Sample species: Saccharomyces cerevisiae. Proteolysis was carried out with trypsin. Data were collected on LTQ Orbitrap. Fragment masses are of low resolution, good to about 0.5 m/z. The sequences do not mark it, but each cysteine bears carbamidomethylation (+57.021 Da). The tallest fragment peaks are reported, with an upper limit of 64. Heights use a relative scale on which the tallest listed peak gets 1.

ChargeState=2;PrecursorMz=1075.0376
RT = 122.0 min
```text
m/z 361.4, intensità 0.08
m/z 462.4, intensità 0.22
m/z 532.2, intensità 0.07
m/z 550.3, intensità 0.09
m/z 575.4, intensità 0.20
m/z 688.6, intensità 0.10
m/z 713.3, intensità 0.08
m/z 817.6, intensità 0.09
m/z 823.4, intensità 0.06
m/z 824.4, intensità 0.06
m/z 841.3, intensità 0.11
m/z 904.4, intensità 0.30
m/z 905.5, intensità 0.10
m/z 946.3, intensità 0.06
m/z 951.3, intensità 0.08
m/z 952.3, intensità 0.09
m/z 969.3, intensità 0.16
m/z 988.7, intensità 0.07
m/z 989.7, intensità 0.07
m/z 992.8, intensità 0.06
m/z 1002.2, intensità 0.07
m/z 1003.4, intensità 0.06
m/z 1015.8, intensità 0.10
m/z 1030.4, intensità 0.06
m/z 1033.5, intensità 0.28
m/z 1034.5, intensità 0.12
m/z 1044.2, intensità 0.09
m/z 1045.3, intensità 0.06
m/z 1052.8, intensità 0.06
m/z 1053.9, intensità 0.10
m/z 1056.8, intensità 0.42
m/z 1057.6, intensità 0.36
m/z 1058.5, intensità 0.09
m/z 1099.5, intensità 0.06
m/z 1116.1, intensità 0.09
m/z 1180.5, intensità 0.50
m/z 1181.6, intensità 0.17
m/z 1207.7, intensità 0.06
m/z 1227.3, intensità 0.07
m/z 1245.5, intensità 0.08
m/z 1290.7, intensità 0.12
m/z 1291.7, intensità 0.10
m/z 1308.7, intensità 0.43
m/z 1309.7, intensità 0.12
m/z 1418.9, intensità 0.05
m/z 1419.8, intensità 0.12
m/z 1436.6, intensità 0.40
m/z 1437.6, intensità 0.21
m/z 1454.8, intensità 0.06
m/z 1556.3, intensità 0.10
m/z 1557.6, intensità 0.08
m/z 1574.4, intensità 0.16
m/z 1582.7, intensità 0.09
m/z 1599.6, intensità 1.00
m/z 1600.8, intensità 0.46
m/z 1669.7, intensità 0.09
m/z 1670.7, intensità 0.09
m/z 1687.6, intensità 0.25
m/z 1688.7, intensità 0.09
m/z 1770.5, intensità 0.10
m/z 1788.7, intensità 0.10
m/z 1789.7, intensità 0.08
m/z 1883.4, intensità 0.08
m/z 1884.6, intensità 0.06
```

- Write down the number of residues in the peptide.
  The peptide is 18 residues long.

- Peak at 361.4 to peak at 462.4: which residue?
  With a residue mass of 101.0, threonine (T) matches the gap of 101.0.

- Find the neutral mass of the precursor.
  Neutral mass = 2 × (m/z − 1.00728) = 2148.061 Da.

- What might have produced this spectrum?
  FSDSIYQQFESEILTLTK
Estimated confidence: 99%
Competing matches: none

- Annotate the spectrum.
  361.4 → y3
462.4 → y4
575.4 → y5
688.6 → y6
817.6 → y7
904.4 → y8
1033.5 → y9
1180.5 → y10
1308.7 → y11
1436.6 → y12
1599.6 → y13
550.3 → b5
713.3 → b6
841.3 → b7
969.3 → b8
1245.5 → b10
1574.4 → b13
1687.6 → b14
1788.7 → b15
1290.7 → y11-H2O
1582.7 → y13-NH3
532.2 → b5-H2O
823.4 → b7-H2O
824.4 → b7-NH3
951.3 → b8-H2O
952.3 → b8-NH3
1099.5 → b9-NH3
1227.3 → b10-H2O
1557.6 → b13-NH3
1669.7 → b14-H2O
1770.5 → b15-H2O
905.5 → y8+i
1034.5 → y9+i
1181.6 → y10+i
1291.7 → y11-H2O+i
1309.7 → y11+i
1437.6 → y12+i
1600.8 → y13+i
1688.7 → b14+i
1789.7 → b15+i

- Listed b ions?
  b5, b6, b7, b8, b10, b13, b14 and b15.